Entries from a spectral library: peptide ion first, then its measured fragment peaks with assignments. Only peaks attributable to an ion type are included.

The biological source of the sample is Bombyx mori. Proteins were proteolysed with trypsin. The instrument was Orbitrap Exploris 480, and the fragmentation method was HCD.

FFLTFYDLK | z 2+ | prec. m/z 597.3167
129.103 12 y1-H2O
130.087 5 y1-NH3
136.076 6 Y immonium
147.113 13 y1
187.145 5 internal-LT-CO
197.128 3 internal-LT-H2O
215.139 6 internal-LT
221.129 9 internal-TF-CO
231.115 1 internal-TF-H2O
233.165 12 internal-FL-CO
242.187 3 y2-H2O
249.125 13 internal-TF
260.197 24 y2
261.161 5 internal-FL
267.150 100 a2
279.097 3 internal-YD
283.145 4 internal-FY-CO
295.145 34 b2
311.140 2 internal-FY
344.198 12 internal-FLT-H2O
362.208 5 internal-FLT
375.225 15 y3
392.183 3 internal-YDL
408.232 1 b3
412.187 2 internal-TFY
426.167 18 internal-FYD
491.265 2 b4-H2O
520.277 1 y4-H2O
527.216 11 internal-TFYD
538.289 17 y4
685.359 18 y5
768.401 2 y6-H2O
786.405 31 y6
881.481 4 y7-H2O
899.489 39 y7
1046.561 9 y8
Probability: 99%

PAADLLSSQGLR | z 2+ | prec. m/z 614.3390
141.103 96 a2
158.092 13 y1-NH3
169.098 96 b2
175.119 82 y1
240.135 34 b3
258.110 10 internal-AAD
271.178 10 y2-NH3
288.204 62 y2
355.162 63 b4
440.250 16 a5
468.245 24 b5
560.317 20 y5
647.349 84 y6
760.433 83 y7
873.517 58 y8
988.543 50 y9
1059.583 100 y10
1130.619 73 y11
Probability: 99%

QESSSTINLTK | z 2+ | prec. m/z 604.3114
129.103 96 y1-H2O
130.087 57 y1-NH3
147.077 36 internal-SS-CO
147.113 100 y1
157.061 25 internal-SS-H2O
175.072 16 internal-SS
228.135 32 internal-IN
230.114 59 a2
230.150 15 y2-H2O
240.099 37 b2-H2O
241.082 61 b2-NH3
248.161 81 y2
258.109 35 b2
327.129 12 b3-H2O
328.114 26 b3-NH3
329.183 17 internal-TIN
345.139 17 b3
361.245 28 y3
475.289 60 y4
595.308 79 parent-H2O^2
602.242 17 b6-H2O
689.422 47 y6
715.325 16 b7-H2O
776.453 66 y7
829.371 45 b8-H2O
863.485 39 y8
942.457 13 b9-H2O
950.518 74 y9
1079.568 12 y10
Probability: 99%